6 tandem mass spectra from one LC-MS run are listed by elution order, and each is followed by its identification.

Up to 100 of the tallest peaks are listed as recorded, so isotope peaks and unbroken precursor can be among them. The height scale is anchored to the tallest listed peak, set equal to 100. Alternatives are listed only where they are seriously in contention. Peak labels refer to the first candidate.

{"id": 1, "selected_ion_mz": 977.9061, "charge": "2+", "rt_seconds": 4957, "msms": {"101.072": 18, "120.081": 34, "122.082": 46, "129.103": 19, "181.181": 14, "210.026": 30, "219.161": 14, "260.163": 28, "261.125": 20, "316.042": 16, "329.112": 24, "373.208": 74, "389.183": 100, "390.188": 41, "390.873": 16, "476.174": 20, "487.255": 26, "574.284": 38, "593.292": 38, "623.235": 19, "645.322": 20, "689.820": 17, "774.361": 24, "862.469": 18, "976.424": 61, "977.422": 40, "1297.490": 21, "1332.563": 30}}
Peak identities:
373.208 → y3
487.255 → y4
574.284 → y5
645.322 → y6
774.361 → y7
623.235 → b6
129.103 → y1-18
329.112 → b4-18
476.174 → b5-18
120.081 → imm(F)
ID: DSGSFENELSDEASNPEK (confidence 90%)
Modifications: none
Calculated mass: 1953.8076 Da
Intensity explained: 34%
Backbone bonds with an ion: 6 of 17
Species: Marchantia polymorpha

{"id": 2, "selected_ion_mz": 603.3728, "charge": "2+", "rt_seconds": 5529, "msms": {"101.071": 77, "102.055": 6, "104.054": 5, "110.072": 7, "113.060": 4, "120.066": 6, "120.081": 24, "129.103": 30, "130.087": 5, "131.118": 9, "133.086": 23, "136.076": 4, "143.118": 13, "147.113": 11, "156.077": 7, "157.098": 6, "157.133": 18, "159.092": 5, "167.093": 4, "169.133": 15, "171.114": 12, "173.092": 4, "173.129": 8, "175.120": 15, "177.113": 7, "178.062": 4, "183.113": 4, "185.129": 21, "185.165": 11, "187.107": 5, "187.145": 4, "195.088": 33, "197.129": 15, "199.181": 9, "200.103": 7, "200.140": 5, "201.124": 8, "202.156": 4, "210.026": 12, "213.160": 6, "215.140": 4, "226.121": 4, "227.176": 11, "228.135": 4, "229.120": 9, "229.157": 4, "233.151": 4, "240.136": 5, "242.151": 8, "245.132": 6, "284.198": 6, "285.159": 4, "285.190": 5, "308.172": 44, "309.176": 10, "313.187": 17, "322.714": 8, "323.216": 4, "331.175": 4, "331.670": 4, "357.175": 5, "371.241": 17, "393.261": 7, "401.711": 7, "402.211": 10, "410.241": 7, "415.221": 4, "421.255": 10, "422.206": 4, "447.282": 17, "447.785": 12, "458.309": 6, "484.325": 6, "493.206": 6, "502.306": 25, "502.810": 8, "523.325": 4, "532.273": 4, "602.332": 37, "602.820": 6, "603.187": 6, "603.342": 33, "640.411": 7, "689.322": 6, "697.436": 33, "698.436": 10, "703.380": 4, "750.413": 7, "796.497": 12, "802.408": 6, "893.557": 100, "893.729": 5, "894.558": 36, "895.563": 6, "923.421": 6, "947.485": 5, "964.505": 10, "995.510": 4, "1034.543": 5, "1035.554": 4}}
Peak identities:
175.120 → y1
371.241 → y3
484.325 → y4
640.411 → y6
697.436 → y7
796.497 → y8
893.557 → y9
447.282 → y9^2
185.129 → b2
313.187 → b3
410.241 → b4
157.133 → a2
285.190 → a3
523.325 → int PVGGVI
101.071 → imm(Q)
447.785 → y9^2 iso1
698.436 → y7 iso1
894.558 → y9 iso1
895.563 → y9 iso2
ID: LAQPVGGVIPVR (confidence 99%)
Modifications: none
Calculated mass: 1204.7292 Da
Intensity explained: 37%
Backbone bonds with an ion: 8 of 11

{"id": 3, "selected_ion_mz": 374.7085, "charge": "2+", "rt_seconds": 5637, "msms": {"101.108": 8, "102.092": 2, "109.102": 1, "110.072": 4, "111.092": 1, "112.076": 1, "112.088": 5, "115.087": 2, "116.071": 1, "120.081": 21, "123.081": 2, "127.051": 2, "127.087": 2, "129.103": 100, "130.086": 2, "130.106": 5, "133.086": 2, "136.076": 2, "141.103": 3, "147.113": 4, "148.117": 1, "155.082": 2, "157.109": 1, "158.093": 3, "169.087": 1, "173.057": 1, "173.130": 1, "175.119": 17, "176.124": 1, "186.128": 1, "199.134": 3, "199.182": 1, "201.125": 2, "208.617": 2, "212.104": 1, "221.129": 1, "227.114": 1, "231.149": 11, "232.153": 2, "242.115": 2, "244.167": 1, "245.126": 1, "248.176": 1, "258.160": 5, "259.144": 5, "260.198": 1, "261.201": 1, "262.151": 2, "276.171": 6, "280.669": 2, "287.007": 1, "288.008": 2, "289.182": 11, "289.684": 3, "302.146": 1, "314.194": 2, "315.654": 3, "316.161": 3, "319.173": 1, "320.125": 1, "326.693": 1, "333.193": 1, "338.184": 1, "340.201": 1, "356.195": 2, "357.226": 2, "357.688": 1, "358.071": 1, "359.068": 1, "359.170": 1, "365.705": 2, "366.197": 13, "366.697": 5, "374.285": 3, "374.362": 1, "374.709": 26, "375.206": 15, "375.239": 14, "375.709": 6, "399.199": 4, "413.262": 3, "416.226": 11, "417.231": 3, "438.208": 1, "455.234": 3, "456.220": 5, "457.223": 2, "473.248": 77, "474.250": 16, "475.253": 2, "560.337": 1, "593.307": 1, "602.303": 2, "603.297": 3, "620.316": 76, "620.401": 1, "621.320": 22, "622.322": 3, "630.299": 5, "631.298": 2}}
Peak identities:
175.119 → y1
262.151 → y2
319.173 → y3
416.226 → y4
208.617 → y4^2
473.248 → y5
620.316 → y6
276.171 → b2
333.193 → b3
157.109 → y1-18
158.093 → y1-17
245.126 → y2-17
302.146 → y3-17
399.199 → y4-17
455.234 → y5-18
456.220 → y5-17
602.303 → y6-18
258.160 → b2-18
259.144 → b2-17
101.108 → a1
248.176 → a2
365.705 → prec-18^2
366.197 → prec-17^2
374.709 → prec^2
127.087 → int GP-28
155.082 → int GP
212.104 → int GPG
242.115 → int PGS
359.170 → int FGPG
112.088 → imm(R-17)
120.081 → imm(F)
176.124 → y1 iso1
366.697 → prec-17^2 iso1
417.231 → y4 iso1
457.223 → y5-17 iso1
474.250 → y5 iso1
475.253 → y5 iso2
621.320 → y6 iso1
622.322 → y6 iso2
ID: KFGPGSR (confidence 99%)
Modifications: none
Calculated mass: 747.4028 Da
Intensity explained: 58%
Backbone bonds with an ion: 6 of 6
Species: Marchantia polymorpha

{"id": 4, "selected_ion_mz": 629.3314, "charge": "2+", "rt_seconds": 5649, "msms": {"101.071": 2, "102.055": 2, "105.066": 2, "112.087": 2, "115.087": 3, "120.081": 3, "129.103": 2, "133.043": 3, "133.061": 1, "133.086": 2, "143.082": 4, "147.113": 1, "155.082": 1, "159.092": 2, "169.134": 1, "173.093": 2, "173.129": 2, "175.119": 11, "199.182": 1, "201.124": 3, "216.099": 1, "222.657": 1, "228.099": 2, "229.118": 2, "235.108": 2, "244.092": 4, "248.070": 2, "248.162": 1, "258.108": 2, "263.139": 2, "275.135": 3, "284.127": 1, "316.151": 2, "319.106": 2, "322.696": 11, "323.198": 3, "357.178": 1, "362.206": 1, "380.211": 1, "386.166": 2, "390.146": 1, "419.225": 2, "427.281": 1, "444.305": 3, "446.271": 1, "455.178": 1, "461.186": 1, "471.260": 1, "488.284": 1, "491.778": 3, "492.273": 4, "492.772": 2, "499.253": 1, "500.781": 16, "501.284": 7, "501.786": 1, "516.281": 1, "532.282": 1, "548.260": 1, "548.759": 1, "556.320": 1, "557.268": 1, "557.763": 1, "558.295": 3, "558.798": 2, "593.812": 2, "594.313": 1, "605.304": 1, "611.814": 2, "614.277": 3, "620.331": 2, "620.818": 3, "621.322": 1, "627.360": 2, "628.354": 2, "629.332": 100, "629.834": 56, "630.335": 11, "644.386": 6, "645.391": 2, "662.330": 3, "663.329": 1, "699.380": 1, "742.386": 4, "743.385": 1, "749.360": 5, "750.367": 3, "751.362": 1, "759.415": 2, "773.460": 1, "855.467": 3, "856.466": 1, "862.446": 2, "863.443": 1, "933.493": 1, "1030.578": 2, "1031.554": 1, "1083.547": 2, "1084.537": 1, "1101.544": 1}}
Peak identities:
175.119 → y1
444.305 → y3
644.386 → y5
322.696 → y5^2
759.415 → y6
380.211 → y6^2
500.781 → y8^2
558.295 → y9^2
593.812 → y10^2
143.082 → b2
258.108 → b3
386.166 → b4
499.253 → b5
614.277 → b6
1083.547 → b10
427.281 → y3-17
556.320 → y4-17
627.360 → y5-17
742.386 → y6-17
855.467 → y7-17
491.778 → y8-18^2
492.273 → y8-17^2
115.087 → a2
471.260 → a5
620.331 → prec-18^2
620.818 → prec-17^2
629.332 → prec^2
201.124 → int LD-28
216.099 → int DQ-28
229.118 → int LD
244.092 → int DQ
357.178 → int DQL
101.071 → imm(Q)
102.055 → imm(E)
112.087 → imm(R-17)
323.198 → y5^2 iso1
492.772 → y8-17^2 iso1
501.284 → y8^2 iso1
501.786 → y8^2 iso2
558.798 → y9^2 iso1
594.313 → y10^2 iso1
621.322 → prec-17^2 iso1
629.834 → prec^2 iso1
630.335 → prec^2 iso2
645.391 → y5 iso1
743.385 → y6-17 iso1
856.466 → y7-17 iso1
ID: AADQLDAEIRR (confidence 99%)
Modifications: none
Calculated mass: 1256.6473 Da
Intensity explained: 78%
Backbone bonds with an ion: 8 of 10
Species: Marchantia polymorpha

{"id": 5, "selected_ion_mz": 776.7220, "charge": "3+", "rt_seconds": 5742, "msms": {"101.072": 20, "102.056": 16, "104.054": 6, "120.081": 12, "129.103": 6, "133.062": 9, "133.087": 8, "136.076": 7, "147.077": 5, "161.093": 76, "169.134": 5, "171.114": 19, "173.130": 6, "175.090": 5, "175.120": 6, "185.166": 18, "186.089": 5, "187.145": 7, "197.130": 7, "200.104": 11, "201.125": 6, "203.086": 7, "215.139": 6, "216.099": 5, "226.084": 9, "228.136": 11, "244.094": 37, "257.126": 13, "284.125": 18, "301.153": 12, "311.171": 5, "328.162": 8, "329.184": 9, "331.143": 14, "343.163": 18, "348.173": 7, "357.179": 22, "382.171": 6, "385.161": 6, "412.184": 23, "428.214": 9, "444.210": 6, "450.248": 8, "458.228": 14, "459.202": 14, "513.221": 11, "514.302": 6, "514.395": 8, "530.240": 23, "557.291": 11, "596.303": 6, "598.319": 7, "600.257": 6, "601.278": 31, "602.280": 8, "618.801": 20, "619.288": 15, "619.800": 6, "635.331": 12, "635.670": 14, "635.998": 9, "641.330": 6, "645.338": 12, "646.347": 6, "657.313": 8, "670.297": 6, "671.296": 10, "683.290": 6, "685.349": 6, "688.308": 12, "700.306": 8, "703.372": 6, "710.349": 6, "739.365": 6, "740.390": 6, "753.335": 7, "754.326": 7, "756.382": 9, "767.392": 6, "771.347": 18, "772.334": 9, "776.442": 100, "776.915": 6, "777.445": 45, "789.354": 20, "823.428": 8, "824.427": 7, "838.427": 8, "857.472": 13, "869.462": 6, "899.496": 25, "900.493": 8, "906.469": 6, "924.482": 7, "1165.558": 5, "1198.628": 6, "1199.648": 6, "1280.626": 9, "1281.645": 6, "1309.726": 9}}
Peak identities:
161.093 → y2
203.086 → b2
331.143 → b3
459.202 → b4
530.240 → b5
601.278 → b6
688.308 → b7
789.354 → b8
598.319 → y6-18
513.221 → b5-17
670.297 → b7-18
771.347 → b8-18
772.334 → b8-17
175.090 → a2
284.125 → int PAD
311.171 → int NLT-18
328.162 → int AQQ
329.184 → int NLT
343.163 → int NEV
357.179 → int DQL
412.184 → int PADQ
428.214 → int ADQL
458.228 → int TLNE
596.303 → int PADQLA
101.072 → imm(Q)
102.056 → imm(E)
104.054 → imm(M)
602.280 → b6 iso1
ID: MAQQAASTPADQLANLTLNEVAA (confidence 90%)
Modifications: none
Calculated mass: 2327.1427 Da
Intensity explained: 36%
Backbone bonds with an ion: 8 of 22

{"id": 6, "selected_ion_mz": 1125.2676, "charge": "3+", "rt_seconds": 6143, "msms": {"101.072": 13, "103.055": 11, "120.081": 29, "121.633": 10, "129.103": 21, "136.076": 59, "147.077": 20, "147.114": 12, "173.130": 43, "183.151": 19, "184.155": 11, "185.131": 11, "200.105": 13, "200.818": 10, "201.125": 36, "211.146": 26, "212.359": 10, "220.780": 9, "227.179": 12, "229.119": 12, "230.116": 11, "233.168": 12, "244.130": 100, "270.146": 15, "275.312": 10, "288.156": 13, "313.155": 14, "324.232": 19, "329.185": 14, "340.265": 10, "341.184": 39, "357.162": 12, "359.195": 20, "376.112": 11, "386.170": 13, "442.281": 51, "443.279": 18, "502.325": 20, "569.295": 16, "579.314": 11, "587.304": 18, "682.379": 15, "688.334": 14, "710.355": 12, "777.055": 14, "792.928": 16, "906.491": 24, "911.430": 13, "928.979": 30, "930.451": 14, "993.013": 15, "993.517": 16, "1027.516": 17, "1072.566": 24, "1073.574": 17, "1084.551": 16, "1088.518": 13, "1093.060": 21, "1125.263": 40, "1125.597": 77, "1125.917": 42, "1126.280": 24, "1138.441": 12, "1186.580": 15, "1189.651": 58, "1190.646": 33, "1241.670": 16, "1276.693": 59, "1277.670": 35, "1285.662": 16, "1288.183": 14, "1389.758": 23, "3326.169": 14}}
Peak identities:
147.114 → y1
502.325 → y4
906.491 → y8
1189.651 → y11
1276.693 → y12
1389.758 → y13
1288.183 → y25^2
201.125 → b2
288.156 → b3
359.195 → b4
587.304 → b6
1241.670 → b12
928.979 → b18^2
993.013 → b20^2
1093.060 → b22^2
129.103 → y1-18
270.146 → b3-18
341.184 → b4-18
569.295 → b6-18
682.379 → b7-18
1084.551 → b22-17^2
173.130 → a2
1125.263 → prec^3
229.119 → int LD
329.185 → int GAIS
120.081 → imm(F)
993.517 → b20^2 iso1
1125.597 → prec^3 iso1
1190.646 → y11 iso1
ID: SISALDLVKENAKVDSADGAISPSVAAFDELLK (confidence 90%)
Modifications: none
Calculated mass: 3372.7664 Da
Intensity explained: 48%
Backbone bonds with an ion: 13 of 32
Species: Marchantia polymorpha

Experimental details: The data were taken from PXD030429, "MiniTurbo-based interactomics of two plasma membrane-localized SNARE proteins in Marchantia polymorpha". Sample: Marchantia polymorpha. The study sets up miniTurbo-based proximity biotin labelling in the liverwort Marchantia polymorpha, using the plasma membrane SNARE proteins MpSYP12A and MpSYP13B as baits. Streptavidin pulldowns are compared with a Myc co-immunoprecipitation approach to identify candidate interactors of each SNARE. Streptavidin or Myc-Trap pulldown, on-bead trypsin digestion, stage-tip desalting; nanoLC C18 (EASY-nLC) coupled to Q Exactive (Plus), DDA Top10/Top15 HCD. The protease here was trypsin. Fragment spectra were generated by HCD and measured on Q Exactive.